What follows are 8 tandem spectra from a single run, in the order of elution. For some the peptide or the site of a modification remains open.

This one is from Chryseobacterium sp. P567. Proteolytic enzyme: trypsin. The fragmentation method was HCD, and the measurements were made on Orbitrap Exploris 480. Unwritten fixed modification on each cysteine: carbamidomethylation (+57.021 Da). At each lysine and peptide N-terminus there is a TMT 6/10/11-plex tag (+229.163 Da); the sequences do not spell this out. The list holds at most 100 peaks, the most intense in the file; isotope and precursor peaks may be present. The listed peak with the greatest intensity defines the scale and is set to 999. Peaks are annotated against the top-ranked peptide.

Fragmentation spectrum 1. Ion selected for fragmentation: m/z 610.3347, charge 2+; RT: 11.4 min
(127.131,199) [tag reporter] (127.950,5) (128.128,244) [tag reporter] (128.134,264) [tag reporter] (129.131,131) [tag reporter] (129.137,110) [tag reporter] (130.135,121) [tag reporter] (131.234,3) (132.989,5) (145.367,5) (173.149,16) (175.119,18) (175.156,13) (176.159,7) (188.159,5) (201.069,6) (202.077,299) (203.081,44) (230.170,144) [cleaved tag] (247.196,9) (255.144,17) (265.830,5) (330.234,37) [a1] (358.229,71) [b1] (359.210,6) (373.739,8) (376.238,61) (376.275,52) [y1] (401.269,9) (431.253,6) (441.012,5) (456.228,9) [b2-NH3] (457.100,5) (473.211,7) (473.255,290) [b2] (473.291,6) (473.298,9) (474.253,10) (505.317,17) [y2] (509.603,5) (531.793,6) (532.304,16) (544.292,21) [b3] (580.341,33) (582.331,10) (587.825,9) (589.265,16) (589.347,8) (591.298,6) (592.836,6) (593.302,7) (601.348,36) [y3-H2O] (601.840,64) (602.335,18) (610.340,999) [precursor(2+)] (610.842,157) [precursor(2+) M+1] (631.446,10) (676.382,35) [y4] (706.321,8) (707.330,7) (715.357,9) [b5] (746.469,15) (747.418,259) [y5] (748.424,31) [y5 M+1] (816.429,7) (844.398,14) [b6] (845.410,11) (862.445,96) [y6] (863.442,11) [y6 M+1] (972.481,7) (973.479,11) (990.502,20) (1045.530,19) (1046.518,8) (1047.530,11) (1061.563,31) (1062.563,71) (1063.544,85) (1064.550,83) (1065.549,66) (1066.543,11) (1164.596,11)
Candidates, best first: {"QDAGNEK": 0.50, "something else": 0.50}

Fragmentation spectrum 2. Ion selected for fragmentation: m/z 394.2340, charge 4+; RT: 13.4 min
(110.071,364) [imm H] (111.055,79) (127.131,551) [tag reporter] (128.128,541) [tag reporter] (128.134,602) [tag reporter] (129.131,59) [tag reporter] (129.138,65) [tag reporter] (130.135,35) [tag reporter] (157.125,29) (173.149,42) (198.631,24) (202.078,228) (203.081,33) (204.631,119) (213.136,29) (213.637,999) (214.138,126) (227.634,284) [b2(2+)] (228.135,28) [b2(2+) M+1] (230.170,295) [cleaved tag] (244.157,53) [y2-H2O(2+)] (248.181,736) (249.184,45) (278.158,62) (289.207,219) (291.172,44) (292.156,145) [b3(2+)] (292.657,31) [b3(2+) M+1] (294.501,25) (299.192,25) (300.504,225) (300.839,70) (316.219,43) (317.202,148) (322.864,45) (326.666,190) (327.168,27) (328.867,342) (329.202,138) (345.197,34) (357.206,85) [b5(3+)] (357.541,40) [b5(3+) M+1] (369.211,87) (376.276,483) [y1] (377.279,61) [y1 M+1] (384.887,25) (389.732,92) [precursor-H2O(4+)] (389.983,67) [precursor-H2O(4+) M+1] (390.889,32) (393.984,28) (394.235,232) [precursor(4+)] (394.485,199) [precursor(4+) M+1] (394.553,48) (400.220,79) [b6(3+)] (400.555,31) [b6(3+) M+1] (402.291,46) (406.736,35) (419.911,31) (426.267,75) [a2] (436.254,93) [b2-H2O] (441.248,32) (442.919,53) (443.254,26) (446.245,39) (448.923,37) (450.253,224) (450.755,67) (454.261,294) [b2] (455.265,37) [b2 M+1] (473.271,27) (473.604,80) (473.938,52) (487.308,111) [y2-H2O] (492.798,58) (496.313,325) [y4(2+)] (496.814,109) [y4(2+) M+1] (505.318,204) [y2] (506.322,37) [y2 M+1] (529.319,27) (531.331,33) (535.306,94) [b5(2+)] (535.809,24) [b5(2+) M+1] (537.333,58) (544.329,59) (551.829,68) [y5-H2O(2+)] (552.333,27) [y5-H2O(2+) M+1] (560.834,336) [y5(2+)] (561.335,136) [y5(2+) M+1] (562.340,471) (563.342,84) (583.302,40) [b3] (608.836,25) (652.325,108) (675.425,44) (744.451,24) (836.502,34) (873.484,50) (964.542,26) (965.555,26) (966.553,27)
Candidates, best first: {"HSEEKEK": 0.25, "SHEEKEK": 0.20, "something else": 0.55}

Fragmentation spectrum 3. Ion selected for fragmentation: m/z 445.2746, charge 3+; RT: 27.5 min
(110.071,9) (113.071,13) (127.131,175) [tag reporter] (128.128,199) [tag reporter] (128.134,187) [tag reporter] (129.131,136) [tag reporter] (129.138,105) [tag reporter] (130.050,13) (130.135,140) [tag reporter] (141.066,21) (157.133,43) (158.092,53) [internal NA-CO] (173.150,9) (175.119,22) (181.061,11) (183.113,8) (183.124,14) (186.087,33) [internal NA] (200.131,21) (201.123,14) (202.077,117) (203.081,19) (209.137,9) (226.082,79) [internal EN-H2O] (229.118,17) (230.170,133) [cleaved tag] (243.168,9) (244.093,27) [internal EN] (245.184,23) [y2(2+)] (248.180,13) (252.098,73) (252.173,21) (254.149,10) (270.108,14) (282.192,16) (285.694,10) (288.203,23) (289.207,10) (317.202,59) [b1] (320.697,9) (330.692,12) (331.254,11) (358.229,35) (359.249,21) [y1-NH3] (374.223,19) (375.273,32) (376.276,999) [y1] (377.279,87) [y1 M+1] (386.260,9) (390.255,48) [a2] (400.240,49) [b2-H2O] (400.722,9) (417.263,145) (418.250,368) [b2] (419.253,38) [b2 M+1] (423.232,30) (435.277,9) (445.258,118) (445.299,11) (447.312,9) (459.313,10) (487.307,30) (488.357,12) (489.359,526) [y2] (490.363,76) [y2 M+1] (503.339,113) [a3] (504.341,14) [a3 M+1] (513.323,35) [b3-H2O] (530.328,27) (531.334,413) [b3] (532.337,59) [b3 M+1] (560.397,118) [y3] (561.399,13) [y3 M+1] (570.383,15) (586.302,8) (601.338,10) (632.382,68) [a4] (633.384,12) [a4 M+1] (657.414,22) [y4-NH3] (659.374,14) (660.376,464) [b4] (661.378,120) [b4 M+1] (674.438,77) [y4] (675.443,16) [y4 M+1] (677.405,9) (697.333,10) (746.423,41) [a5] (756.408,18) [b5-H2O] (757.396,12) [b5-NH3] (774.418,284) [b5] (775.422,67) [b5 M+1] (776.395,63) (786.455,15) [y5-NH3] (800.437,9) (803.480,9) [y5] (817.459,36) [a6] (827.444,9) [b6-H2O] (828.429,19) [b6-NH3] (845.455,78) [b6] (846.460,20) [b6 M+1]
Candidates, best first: {"STIENALK": 0.98}
PTMs: only the fixed ones
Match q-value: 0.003
Order taken from the database: none

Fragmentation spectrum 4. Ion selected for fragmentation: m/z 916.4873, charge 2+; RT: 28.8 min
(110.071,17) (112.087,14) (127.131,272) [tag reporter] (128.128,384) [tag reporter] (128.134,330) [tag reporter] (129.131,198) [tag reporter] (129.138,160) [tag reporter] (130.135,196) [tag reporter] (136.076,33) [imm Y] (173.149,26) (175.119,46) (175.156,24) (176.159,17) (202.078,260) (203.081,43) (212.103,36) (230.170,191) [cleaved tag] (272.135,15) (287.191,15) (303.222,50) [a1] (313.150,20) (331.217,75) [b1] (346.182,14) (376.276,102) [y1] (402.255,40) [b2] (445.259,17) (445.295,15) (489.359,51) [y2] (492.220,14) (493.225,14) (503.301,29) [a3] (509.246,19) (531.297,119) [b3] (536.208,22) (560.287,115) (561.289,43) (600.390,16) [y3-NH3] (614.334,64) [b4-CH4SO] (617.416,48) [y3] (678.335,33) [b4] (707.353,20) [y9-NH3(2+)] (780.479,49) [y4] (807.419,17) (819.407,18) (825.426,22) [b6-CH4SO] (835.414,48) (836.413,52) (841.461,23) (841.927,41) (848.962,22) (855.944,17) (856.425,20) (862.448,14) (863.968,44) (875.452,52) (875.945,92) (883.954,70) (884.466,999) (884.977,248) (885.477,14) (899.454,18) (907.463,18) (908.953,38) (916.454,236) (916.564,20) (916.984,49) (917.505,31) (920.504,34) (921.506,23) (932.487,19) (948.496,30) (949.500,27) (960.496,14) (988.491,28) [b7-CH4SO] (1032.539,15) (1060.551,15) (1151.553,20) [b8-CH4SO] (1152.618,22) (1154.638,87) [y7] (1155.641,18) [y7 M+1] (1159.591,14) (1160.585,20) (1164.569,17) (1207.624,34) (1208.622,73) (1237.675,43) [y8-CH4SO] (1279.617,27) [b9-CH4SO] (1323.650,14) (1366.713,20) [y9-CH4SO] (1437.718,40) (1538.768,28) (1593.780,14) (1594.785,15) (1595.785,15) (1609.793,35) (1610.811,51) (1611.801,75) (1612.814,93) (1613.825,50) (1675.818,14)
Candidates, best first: {"TAEM[+15.9949]PNYYQLK": 0.98}
PTMs: oxidation on M4
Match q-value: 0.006
Order taken from the database: P5-Y7

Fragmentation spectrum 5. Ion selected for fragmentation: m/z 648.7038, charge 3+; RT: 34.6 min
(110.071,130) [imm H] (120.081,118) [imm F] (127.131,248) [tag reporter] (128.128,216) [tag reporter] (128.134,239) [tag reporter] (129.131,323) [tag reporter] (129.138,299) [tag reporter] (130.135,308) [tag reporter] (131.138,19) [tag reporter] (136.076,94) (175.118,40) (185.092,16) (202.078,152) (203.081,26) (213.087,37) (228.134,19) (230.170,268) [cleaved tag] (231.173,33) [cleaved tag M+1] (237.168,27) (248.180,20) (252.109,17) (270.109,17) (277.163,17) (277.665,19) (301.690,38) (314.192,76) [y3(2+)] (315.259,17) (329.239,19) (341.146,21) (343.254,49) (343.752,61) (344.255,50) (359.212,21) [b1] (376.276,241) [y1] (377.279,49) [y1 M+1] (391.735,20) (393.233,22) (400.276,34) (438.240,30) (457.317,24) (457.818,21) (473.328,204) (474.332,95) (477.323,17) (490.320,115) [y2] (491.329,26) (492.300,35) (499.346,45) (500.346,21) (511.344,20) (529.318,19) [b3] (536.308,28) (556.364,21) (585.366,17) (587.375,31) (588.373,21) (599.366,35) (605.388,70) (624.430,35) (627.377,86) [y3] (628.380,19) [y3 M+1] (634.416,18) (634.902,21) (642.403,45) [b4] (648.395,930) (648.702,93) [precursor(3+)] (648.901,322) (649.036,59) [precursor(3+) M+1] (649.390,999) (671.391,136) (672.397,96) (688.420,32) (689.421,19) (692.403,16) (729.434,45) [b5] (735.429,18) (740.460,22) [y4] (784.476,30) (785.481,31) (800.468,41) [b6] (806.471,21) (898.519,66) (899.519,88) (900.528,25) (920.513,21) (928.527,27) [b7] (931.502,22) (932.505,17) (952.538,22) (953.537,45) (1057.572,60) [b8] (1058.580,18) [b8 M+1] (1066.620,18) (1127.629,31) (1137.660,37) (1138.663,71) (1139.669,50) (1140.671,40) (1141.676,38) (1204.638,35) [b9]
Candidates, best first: {"ELGISAQEFIHNK": 0.99}
PTMs: only the fixed ones
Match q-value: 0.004
Order taken from the database: L2-G3

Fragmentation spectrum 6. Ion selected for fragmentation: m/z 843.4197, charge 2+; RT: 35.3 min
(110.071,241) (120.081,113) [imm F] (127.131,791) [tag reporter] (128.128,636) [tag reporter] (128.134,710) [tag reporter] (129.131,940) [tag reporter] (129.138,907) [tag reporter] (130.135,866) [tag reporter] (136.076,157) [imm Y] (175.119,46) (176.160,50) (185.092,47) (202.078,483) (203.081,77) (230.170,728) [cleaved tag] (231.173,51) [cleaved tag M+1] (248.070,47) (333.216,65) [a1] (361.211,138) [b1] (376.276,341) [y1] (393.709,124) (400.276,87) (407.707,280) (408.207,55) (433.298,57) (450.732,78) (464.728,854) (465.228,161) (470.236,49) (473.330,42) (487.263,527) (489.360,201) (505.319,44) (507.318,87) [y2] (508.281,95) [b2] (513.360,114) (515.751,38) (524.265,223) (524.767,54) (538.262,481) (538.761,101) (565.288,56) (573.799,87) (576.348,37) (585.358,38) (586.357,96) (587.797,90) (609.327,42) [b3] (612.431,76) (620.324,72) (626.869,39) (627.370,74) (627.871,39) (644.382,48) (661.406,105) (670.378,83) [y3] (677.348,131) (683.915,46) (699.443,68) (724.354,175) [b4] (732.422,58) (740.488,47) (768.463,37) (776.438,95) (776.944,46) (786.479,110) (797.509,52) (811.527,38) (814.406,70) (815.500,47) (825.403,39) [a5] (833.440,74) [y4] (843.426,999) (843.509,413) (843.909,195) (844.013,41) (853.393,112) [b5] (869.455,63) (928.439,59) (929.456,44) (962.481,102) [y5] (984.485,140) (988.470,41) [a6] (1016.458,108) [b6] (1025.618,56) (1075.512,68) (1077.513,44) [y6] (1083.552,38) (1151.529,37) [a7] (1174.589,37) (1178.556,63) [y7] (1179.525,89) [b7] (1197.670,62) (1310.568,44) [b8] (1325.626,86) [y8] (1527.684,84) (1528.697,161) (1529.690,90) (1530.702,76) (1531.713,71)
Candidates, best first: {"MFTDEYYMK": 0.98}
PTMs: only the fixed ones
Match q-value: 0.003
From protein: tRNA-specific adenosine deaminase (tadA, A0A0N0ZV32)
Order taken from the database: none

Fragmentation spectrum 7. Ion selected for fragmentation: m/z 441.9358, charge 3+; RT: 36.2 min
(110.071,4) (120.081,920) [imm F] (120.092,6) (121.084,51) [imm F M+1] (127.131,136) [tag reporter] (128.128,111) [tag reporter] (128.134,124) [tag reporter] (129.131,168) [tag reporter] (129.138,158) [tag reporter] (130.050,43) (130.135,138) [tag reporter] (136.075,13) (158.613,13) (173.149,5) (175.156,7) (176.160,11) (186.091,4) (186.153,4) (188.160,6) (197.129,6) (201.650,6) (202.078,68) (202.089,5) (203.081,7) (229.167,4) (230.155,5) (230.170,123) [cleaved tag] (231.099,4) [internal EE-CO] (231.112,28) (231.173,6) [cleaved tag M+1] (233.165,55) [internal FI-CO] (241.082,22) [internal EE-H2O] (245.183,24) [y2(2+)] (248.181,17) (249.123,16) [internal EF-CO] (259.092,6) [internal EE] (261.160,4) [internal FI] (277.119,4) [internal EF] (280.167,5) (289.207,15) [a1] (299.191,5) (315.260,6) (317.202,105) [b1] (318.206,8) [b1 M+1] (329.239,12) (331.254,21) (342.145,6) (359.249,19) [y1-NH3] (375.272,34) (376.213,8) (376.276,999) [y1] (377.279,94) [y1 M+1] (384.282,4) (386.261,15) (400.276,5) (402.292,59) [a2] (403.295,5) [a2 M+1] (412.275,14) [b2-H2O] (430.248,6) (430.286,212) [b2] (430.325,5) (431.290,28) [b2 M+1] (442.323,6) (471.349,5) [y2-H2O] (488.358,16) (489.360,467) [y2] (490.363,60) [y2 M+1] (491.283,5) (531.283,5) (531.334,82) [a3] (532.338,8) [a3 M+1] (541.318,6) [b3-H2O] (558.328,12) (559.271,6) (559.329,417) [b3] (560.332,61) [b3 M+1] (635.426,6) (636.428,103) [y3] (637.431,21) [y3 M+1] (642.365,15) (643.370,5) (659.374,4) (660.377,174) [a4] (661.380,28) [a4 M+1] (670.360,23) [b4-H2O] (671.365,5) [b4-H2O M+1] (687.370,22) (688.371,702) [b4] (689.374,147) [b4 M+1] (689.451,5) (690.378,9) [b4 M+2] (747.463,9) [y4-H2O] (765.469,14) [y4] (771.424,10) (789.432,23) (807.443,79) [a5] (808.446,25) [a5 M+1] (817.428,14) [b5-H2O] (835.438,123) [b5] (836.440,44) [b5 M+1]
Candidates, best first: {"SLEEFIK": 0.90}
PTMs: only the fixed ones
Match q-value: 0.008
Order taken from the database: none

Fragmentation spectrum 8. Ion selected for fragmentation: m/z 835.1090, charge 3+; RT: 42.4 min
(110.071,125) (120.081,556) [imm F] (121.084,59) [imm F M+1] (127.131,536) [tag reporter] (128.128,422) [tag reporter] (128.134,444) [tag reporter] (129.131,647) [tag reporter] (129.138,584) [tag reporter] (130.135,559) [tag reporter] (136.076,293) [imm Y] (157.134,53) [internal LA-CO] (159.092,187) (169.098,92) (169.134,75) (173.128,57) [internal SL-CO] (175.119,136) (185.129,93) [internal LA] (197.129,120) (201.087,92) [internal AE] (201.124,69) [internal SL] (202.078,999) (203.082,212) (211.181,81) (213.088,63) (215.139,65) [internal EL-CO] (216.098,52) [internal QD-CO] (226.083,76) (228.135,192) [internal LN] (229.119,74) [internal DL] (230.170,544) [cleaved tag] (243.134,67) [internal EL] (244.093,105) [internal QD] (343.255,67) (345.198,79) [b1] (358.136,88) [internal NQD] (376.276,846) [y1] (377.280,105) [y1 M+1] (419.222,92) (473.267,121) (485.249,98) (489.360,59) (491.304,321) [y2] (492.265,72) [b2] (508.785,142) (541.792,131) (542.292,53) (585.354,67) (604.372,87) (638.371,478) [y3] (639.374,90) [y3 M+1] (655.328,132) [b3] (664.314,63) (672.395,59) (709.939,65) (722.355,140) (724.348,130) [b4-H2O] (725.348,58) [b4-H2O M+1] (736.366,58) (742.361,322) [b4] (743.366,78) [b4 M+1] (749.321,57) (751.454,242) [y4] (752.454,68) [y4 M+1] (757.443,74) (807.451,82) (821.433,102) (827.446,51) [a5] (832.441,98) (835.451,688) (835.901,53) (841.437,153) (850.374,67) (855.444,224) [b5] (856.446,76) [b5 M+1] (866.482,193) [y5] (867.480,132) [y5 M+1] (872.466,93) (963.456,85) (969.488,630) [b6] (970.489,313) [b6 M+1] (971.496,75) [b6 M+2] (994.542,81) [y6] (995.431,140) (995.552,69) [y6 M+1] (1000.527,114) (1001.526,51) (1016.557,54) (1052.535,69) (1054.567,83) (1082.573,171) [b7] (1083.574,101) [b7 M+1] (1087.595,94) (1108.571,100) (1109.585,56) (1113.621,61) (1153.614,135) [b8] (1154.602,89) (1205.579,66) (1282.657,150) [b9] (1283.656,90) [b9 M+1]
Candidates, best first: {"DFYSLNLAELNQDLFDK": 0.99}
PTMs: only the fixed ones
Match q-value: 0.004
Order taken from the database: L10-N11